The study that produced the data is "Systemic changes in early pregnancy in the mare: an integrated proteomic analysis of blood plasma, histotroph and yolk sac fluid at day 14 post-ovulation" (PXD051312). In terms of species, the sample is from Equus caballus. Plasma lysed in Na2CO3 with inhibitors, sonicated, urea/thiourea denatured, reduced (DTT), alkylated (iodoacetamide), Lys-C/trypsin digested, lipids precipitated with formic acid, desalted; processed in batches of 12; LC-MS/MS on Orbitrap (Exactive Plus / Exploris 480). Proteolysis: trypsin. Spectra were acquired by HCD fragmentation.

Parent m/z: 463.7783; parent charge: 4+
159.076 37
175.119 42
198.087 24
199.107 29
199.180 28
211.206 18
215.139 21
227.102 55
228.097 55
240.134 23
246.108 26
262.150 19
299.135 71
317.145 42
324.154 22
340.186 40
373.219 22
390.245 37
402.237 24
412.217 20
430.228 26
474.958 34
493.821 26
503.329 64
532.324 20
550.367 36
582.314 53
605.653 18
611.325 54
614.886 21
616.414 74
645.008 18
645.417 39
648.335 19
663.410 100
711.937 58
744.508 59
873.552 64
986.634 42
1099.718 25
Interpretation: TGSAIPPELLEKLIKSR (prob. 99%)
Mods: none; Elemental formula: C83H146N22O25; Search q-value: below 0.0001; From protein: Thimet oligopeptidase (THOP1, A0A9L0S214); Protein positions: 682-698; Measured neutral mass: 1851.084 Da; Residues the ladder does not order: T1-G2
Ion assignments:
159.076 37 b2
175.119 42 y1
198.087 24 ?
199.107 29 internal-PE-CO
199.180 28 ?
211.206 18 ?
215.139 21 ?
227.102 55 internal-PE
228.097 55 b3-H2O
240.134 23 ?
246.108 26 b3
262.150 19 y2
299.135 71 b4-H2O
317.145 42 b4
324.154 22 internal-PPE
340.186 40 internal-PEL
373.219 22 y3-NH3
390.245 37 y3
402.237 24 a5
412.217 20 b5-H2O
430.228 26 b5
474.958 34 y12+++
493.821 26 y8++
503.329 64 y4
532.324 20 ?
550.367 36 y9++
582.314 53 internal-PELLE
605.653 18 ?
611.325 54 ?
614.886 21 y10++
616.414 74 y5
645.008 18 ?
645.417 39 ?
648.335 19 ?
663.410 100 y11++
711.937 58 y12++
744.508 59 y6
873.552 64 y7
986.634 42 y8
1099.718 25 y9